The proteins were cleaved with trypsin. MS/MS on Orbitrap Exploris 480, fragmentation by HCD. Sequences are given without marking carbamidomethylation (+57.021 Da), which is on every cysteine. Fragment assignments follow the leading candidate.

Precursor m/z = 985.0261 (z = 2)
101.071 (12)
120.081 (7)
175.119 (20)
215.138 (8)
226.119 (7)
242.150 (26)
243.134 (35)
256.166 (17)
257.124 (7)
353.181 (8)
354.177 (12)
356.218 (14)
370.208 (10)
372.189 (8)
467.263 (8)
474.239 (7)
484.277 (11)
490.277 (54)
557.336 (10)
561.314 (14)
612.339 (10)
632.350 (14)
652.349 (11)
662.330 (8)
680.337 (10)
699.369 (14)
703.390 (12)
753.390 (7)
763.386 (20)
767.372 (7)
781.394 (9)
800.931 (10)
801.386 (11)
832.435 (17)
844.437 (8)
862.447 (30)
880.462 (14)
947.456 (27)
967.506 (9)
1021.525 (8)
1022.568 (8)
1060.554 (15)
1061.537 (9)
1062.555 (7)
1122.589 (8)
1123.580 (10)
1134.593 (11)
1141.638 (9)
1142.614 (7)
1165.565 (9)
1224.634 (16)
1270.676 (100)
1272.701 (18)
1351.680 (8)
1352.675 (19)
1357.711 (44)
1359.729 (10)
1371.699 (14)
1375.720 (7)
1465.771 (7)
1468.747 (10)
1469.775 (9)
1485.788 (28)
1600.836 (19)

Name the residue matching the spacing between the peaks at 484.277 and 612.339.
The interval measures 128.062 and matches glutamine (Q), residue mass 128.059.

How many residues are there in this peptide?
Length: 18 residues.

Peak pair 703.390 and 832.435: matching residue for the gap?
Gap: 129.045 | Match: glutamate (E) | Residue mass: 129.043

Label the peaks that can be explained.
101.071	imm. Q
120.081	imm. F
175.119	y1
215.138	a2
242.150	int. LQ
243.134	b2
257.124	int. QQ
356.218	b3
370.208	int. LQQ
474.239	y9^2
484.277	b4
490.277	y4
561.314	y5
612.339	b5
632.350	y6
699.369	b6
703.390	y7
832.435	y8
947.456	y9
1060.554	y10
1270.676	y12
1357.711	y13
1468.747	y14-NH3
1485.788	y14

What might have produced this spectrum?
IELQQSPLLDEAAAPAFR
Reliability: 0.99
Runners-up: none in contention

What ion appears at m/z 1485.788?
Identity of m/z 1485.788: y14 - the last 14 residues (QSPLLDEAAAPAFR), charge 1+.